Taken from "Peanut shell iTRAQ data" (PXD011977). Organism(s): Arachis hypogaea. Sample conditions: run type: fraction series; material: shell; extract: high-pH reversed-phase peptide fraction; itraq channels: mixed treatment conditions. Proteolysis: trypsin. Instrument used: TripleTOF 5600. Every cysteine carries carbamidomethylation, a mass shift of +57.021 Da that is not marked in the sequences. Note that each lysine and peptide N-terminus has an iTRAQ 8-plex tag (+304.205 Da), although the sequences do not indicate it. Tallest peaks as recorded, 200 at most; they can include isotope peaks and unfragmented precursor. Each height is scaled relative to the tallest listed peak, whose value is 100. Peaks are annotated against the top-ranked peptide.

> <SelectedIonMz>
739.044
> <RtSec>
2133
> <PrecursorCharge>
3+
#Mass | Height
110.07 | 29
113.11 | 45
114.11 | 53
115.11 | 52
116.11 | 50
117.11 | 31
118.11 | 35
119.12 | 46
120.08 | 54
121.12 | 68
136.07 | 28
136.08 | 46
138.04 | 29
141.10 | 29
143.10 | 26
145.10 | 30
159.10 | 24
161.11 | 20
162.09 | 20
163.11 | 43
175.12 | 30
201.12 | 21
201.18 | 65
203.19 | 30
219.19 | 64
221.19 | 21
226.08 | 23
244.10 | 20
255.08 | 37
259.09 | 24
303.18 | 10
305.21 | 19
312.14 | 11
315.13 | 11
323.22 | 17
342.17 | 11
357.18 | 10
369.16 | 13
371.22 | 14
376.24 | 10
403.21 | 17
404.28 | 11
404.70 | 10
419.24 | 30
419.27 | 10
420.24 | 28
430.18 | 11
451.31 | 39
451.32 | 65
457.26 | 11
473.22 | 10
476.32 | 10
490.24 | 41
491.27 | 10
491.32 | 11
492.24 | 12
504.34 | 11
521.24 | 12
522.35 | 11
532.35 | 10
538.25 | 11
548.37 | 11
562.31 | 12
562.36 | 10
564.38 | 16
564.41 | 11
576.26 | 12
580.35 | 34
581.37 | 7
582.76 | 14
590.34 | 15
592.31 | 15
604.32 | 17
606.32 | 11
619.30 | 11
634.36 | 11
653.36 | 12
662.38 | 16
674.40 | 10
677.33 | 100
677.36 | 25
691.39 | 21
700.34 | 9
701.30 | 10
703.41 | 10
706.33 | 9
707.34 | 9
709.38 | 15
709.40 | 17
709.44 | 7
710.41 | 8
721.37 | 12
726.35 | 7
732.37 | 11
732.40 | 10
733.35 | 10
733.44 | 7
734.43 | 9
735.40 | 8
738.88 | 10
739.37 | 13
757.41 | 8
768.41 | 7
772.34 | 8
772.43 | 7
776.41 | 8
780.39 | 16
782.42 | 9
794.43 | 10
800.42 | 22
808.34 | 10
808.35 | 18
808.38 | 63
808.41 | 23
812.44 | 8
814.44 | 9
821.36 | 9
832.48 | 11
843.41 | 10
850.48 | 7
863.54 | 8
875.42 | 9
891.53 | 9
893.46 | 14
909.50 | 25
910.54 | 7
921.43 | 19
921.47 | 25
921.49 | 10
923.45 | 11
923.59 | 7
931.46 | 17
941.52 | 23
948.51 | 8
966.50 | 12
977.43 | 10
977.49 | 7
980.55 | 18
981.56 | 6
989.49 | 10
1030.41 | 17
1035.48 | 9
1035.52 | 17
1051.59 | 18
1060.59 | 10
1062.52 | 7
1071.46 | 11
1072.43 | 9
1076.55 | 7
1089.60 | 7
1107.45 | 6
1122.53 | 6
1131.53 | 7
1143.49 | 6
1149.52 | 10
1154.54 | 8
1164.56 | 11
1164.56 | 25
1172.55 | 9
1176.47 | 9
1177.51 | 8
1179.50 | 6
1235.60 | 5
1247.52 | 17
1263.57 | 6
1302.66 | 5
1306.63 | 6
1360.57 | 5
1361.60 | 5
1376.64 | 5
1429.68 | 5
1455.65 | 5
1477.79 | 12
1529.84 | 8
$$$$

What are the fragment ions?
113.11 reporter, 114.11 reporter, 115.11 reporter, 116.11 reporter, 117.11 reporter, 118.11 reporter, 119.12 reporter, 121.12 reporter, 451.32 y1, 562.31 b3, 580.35 y2, 677.33 b4, 691.39 y3-18, 709.40 y3, 710.41 y3 M+1, 780.39 a5, 808.38 b5, 921.47 b6, 980.55 y6, 981.56 y6 M+1, 1035.52 b7, 1051.59 y7, 1164.56 b8, 1235.60 b9, 1306.63 b10, 1376.64 b11-17

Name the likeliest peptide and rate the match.
DAADMLNEAASLEEK (0.99)

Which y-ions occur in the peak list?
y1, y2, y3, y6 and y7.

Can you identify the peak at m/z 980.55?
That's y6 at m/z 980.55, in other words the last 6 residues (ASLEEK), charge 1+.

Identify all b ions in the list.
b3, b4, b5, b6, b7, b8, b9 and b10.